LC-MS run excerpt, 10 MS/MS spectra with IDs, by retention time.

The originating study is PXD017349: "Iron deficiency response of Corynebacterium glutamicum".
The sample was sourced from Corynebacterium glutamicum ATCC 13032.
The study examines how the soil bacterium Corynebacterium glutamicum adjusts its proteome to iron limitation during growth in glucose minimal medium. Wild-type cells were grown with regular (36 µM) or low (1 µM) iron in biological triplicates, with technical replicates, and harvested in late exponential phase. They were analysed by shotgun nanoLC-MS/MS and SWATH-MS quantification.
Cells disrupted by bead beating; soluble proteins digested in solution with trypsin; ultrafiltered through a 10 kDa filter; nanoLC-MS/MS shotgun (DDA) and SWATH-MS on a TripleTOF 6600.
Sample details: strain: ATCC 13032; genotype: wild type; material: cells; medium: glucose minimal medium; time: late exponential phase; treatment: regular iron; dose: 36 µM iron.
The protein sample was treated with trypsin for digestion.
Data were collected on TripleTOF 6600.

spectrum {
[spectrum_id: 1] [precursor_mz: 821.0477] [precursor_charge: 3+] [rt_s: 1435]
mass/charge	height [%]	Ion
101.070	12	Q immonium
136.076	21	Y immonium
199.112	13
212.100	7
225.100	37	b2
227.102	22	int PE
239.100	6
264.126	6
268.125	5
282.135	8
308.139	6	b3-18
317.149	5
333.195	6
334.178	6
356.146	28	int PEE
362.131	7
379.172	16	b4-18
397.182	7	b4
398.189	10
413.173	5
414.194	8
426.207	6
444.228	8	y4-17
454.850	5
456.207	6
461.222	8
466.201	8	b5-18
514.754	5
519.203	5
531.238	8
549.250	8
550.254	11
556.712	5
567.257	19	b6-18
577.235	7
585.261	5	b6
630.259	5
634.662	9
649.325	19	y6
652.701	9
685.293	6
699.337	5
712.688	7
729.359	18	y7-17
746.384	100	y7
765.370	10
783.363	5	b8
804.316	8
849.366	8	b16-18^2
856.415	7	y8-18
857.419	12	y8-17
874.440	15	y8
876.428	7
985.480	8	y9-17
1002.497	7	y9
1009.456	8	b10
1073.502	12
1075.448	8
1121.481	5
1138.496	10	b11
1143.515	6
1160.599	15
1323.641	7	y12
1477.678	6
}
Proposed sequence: SHTASTPTPEEYSAQQPSTQGTR - 0.90
Monoisotopic mass: 2460.1153 Da
Error: +2.4 ppm
Share of listed intensity explained: 59%
Order taken from the database: S1-H2, T3-A4, S5-T6, P7-T8, P9-E10, Y12-A14, S18-R23

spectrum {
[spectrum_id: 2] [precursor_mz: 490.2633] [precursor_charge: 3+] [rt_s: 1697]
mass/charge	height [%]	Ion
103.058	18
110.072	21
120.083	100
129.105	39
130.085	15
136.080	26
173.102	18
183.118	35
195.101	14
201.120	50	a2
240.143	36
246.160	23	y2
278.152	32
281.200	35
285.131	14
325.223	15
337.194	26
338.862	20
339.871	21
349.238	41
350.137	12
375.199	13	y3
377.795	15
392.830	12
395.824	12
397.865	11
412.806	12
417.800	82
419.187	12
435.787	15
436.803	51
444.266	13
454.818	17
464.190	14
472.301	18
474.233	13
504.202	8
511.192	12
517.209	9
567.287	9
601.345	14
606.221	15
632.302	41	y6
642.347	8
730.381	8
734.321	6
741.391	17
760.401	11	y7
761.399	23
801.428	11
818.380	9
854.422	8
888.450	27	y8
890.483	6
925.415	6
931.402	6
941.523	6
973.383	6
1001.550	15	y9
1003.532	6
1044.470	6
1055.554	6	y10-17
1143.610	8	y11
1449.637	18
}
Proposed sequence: EVPAAIQKGAEEAR - 0.99
Monoisotopic mass: 1467.7682 Da
Error: -0.1 ppm
Share of listed intensity explained: 16%
Order taken from the database: E1-P3, G9-E11, A13-R14

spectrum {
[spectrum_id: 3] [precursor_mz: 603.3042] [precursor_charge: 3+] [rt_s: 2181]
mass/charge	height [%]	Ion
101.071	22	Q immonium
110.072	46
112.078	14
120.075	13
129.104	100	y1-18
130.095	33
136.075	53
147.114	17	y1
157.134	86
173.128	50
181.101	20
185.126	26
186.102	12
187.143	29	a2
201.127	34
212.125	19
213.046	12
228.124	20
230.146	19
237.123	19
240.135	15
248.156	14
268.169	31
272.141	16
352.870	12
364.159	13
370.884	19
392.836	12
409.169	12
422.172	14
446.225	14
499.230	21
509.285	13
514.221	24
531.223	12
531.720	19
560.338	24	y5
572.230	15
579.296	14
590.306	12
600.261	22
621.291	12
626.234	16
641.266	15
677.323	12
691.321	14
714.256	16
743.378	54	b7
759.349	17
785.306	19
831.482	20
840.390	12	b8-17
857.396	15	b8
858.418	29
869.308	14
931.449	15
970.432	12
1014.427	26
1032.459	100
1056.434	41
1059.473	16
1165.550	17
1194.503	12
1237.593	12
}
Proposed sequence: TIGREADNPM(ox)FVVSQK - 0.90
Monoisotopic mass: 1806.8934 Da
Error: -1.5 ppm
Share of listed intensity explained: 18%
Order taken from the database: T1-D7, P9-F11, V12-Q15

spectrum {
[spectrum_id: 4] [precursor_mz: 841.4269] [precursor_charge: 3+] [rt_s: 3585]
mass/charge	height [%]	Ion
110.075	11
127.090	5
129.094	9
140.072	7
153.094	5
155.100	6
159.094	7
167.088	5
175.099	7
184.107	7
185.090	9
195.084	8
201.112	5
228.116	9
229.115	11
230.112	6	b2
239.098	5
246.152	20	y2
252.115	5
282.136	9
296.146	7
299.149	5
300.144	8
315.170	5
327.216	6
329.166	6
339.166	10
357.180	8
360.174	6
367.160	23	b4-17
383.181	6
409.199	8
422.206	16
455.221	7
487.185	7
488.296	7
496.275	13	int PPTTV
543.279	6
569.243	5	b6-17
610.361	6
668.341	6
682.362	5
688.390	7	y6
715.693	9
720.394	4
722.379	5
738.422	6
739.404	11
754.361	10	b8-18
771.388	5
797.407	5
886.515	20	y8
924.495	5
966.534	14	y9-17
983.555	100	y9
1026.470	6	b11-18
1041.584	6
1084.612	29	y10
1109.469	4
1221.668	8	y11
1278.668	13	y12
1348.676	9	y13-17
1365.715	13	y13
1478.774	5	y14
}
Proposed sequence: QTGPMAVSSANISGHTPPTTVLEAR - 0.90
Monoisotopic mass: 2521.2595 Da
Error: -0.2 ppm
Share of listed intensity explained: 48%
Order taken from the database: Q1-T2, G3-N11, P18-T19, T20-E23, A24-R25

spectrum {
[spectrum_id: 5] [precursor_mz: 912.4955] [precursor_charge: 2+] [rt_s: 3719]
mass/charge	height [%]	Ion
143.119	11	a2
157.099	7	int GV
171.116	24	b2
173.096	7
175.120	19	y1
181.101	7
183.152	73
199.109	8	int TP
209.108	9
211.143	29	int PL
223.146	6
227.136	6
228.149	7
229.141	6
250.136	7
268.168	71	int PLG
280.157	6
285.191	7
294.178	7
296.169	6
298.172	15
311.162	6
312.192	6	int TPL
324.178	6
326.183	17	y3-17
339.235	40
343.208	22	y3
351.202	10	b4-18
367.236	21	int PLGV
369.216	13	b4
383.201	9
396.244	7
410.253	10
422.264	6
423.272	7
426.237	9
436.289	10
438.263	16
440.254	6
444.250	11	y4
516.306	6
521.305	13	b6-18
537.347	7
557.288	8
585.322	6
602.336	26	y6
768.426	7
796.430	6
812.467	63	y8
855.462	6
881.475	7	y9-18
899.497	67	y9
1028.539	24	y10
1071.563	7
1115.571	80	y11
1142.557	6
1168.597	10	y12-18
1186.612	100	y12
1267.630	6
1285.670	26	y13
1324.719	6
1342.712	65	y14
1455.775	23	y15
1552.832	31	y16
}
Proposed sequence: VATPLGVASESPISATPAR - 0.99
Monoisotopic mass: 1822.9789 Da
Error: -1.3 ppm
Share of listed intensity explained: 68%
Order taken from the database: V1-A2, P12-I13, S14-A15, P17-A18

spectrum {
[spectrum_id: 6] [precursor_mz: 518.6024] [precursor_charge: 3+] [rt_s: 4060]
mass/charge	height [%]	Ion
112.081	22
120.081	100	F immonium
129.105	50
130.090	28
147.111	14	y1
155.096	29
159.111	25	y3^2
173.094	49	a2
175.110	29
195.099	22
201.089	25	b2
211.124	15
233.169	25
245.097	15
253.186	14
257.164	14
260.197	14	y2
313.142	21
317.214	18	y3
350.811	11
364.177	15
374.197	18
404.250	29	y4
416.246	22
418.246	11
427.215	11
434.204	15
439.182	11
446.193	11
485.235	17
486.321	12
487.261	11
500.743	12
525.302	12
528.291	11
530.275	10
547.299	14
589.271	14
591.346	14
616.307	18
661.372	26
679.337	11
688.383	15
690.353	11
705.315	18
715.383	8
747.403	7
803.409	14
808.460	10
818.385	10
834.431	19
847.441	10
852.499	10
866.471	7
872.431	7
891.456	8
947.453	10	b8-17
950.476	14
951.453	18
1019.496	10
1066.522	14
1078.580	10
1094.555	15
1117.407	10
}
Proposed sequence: AEFLREFAADSGLK - 0.90
Monoisotopic mass: 1552.7886 Da
Error: -2.0 ppm
Share of listed intensity explained: 25%
Order taken from the database: A1-E2, F3-D10

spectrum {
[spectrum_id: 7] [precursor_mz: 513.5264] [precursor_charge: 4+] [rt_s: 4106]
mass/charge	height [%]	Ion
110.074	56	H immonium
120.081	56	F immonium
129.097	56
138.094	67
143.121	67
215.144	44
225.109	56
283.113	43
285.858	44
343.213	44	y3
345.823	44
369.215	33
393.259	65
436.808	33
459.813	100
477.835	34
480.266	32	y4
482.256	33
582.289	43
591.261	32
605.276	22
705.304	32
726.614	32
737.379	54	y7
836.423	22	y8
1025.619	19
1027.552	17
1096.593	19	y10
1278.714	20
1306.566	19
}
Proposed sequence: ELLGEDGKLFIVAADHPAR - 0.90
Monoisotopic mass: 2050.0847 Da
Error: -4.0 ppm
Share of listed intensity explained: 23%
Order taken from the database: E1-L9, F10-I11, A13-D15, P17-R19

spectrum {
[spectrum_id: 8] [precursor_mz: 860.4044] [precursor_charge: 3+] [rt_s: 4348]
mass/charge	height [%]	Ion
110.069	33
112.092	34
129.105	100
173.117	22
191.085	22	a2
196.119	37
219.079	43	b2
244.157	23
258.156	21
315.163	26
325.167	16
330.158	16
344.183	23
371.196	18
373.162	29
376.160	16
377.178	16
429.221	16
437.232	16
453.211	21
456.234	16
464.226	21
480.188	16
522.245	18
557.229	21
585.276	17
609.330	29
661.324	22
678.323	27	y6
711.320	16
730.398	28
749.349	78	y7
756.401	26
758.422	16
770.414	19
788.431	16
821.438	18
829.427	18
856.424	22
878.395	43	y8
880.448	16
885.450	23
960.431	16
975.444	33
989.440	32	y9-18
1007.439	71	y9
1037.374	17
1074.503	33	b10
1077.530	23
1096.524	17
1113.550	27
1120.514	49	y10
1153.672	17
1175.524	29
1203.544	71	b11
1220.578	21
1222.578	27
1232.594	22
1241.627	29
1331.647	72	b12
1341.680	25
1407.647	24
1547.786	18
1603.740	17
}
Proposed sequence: SMLDEAREAAEKQIEEANSTSNR - 0.90
Monoisotopic mass: 2578.1929 Da
Error: -0.6 ppm
Share of listed intensity explained: 31%
Order taken from the database: S1-M2, L3-A10, N18-R23

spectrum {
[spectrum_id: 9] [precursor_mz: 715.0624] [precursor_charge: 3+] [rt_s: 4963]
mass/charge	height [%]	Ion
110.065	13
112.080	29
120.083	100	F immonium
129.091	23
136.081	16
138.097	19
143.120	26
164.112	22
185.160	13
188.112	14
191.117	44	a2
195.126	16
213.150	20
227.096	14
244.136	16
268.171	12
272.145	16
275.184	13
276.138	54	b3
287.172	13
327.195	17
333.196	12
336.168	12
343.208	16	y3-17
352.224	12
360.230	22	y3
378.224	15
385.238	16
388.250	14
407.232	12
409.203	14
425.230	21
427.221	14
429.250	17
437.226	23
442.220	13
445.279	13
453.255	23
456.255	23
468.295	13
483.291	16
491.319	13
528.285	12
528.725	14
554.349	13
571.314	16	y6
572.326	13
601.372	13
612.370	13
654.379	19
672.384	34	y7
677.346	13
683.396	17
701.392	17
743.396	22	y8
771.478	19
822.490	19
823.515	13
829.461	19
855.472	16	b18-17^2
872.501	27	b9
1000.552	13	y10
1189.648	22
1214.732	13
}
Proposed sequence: FAGIGDVIVATVKEATPGGNVK - 0.90
Monoisotopic mass: 2142.1685 Da
Error: -1.4 ppm
Share of listed intensity explained: 30%
Order taken from the database: F1-G3, I4-V9, A10-V12, K13-E14, P17-G19, N20-K22

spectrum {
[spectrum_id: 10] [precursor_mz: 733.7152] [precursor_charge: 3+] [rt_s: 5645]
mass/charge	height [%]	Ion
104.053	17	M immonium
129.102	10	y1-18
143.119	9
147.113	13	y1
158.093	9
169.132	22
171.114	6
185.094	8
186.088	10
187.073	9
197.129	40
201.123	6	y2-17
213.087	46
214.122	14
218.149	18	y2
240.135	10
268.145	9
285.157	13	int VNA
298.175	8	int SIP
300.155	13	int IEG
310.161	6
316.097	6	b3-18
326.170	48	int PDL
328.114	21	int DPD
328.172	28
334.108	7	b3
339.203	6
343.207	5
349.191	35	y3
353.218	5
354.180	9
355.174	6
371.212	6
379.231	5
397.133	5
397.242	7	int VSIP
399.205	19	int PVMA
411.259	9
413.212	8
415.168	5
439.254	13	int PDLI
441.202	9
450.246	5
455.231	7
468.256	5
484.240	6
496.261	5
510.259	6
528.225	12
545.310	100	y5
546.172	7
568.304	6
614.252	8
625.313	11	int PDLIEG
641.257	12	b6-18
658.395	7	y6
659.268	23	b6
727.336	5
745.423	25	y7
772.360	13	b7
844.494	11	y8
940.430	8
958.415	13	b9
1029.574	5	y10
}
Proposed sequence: MSDPDLIEGIVNAVSIPVMAK - 0.99
Monoisotopic mass: 2198.1327 Da
Error: -4.0 ppm
Share of listed intensity explained: 55%
Order taken from the database: M1-D3, P4-L6, E8-G9, I10-V11, N12-A13, P17-V18